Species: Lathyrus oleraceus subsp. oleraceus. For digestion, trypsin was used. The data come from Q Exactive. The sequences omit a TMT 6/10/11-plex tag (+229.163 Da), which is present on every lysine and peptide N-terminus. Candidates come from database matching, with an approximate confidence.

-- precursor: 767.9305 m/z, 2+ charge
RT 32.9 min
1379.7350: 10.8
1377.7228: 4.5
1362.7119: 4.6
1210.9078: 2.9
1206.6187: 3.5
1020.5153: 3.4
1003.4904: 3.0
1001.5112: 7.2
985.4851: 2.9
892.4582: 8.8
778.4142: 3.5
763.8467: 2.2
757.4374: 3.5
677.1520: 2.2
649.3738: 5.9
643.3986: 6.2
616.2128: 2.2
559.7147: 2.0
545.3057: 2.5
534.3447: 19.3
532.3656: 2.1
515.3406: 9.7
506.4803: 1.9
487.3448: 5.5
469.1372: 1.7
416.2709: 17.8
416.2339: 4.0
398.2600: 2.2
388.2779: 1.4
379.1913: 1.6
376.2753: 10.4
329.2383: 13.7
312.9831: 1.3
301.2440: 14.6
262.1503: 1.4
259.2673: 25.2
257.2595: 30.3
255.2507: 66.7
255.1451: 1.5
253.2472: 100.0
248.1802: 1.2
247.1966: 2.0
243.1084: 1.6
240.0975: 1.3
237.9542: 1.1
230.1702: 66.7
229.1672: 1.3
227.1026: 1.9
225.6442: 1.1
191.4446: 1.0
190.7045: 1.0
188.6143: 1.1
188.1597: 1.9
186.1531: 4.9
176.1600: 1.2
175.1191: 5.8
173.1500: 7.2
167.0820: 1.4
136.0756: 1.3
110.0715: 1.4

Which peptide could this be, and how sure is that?
VSVQNEDGTK 0.99

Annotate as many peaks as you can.
whole tag: 230.1702
a(1): 301.2440
b(1): 329.2383
y(1): 376.2753
a(2): 388.2779
b(2)-H2O: 398.2600
b(2): 416.2709
a(3): 487.3448
b(3): 515.3406
y(3): 534.3447
b(4): 643.3986
y(4): 649.3738
b(5): 757.4374
y(5): 778.4142
y(6): 892.4582
b(7): 1001.5112
y(7)-NH3: 1003.4904
y(7): 1020.5153
y(9): 1206.6187